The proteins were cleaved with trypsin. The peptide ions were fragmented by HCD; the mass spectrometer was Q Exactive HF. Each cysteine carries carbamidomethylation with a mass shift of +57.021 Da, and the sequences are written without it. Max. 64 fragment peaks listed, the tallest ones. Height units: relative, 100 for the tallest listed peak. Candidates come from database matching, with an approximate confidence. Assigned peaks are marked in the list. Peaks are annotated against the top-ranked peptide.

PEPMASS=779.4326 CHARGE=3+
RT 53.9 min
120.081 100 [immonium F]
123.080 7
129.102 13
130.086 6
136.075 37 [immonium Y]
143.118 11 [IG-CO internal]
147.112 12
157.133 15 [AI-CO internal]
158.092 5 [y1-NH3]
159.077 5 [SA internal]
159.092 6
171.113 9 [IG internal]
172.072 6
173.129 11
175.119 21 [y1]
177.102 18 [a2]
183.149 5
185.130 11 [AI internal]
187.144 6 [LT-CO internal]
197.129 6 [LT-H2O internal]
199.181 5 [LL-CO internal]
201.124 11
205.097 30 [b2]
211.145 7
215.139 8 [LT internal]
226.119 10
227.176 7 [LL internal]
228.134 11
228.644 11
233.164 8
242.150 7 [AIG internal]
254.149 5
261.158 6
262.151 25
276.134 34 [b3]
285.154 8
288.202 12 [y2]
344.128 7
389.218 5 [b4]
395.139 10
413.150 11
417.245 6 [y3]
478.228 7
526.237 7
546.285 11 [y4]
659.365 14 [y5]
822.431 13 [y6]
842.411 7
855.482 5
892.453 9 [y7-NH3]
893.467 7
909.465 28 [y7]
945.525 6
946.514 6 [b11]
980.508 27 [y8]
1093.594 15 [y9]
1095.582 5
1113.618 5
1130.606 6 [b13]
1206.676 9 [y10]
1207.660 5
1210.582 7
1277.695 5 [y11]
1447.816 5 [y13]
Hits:
#1 GFAIGSAALTGLALLASYIEEIR: 99%
Modified residues: none
Chemical formula: C107H174N26O32
Intensity explained: 66%
Backbone bonds with an ion: 16 of 22
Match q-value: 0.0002
Neutral mass: 2335.276 Da
Residues whose order the peaks leave open: G1-F2, G5-T10